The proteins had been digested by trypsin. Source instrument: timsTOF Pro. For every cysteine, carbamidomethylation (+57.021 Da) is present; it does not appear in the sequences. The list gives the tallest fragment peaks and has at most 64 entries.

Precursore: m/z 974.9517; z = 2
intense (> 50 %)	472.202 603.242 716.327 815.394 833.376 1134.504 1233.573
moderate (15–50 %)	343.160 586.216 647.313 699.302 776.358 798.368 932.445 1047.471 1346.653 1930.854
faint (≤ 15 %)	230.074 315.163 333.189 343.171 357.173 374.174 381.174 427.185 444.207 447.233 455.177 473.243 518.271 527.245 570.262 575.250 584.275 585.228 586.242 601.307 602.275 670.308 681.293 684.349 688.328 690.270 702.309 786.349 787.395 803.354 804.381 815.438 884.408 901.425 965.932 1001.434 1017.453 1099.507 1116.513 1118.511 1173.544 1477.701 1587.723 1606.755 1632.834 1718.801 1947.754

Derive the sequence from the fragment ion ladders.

Precursor at m/z 974.9517 and 2+, hence neutral mass 1947.889 Da.

y series from the C-terminal end, starting value H2O + H+ (19.018):
y2 333.189: +314.171 = a gap that could be K + W
y3 447.233: +114.044 = N
y4 518.271: +71.038 = A
y5 647.313: +129.042 = E
y6 776.358: +129.045 = E
y7 833.376: +57.018 = G
y8 932.445: +99.069 = V
y9 1047.471: +115.026 = D
y10 1134.504: +87.033 = S
y11 1233.573: +99.069 = V
y12 1346.653: +113.080 = L/I
y13 1477.701: +131.048 = M
What remains between the final y ion and the whole peptide (MH+)? 471.20 = unidentified residues

The b ions, taken from the N-terminus, build up from a proton (1.007):
b2 230.074: +229.067 = a gap that could be D + N
b3 343.160: +113.086 = L/I
b4 472.202: +129.042 = E
b5 603.242: +131.040 = M
b6 716.327: +113.085 = L/I
b7 815.394: +99.067 = V
b9 1017.453: +202.059 = a gap that could be A + M, or D + S
b10 1116.513: +99.060 = V
b11 1173.544: +57.031 = G

Putting the steps together: [229.067]LEMLVSDVGEEAN[314.171]. This is not a full sequence. Leu and Ile weigh the same, so both are written L.

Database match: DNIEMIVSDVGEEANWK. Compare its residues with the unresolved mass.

The gap of 229.067 is DN, calculated 229.070.
The gap of 314.171 is WK, calculated 314.174.
Calculated mass 1947.888 Da; observed 1947.889 Da.

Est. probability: 99%
Annotated peaks: 230.074 (b2); 315.163 (a3); 333.189 (y2); 343.160 (b3); 357.173 (int. NIE); 374.174 (int. IEM); 444.207 (a4); 447.233 (y3); 455.177 (b4-NH3); 472.202 (b4); 473.243 (int. EMIV); 518.271 (y4); 575.250 (a5); 585.228 (b5-H2O); 586.216 (b5-NH3); 603.242 (b5); 647.313 (y5); 688.328 (a6); 699.302 (b6-NH3); 716.327 (b6); 776.358 (y6); 787.395 (a7); 798.368 (b7-NH3); 815.394 (b7); 833.376 (y7); 884.408 (b8-H2O); 932.445 (y8); 1017.453 (b9); 1047.471 (y9); 1116.513 (b10); 1134.504 (y10); 1173.544 (b11); 1233.573 (y11); 1346.653 (y12); 1477.701 (y13)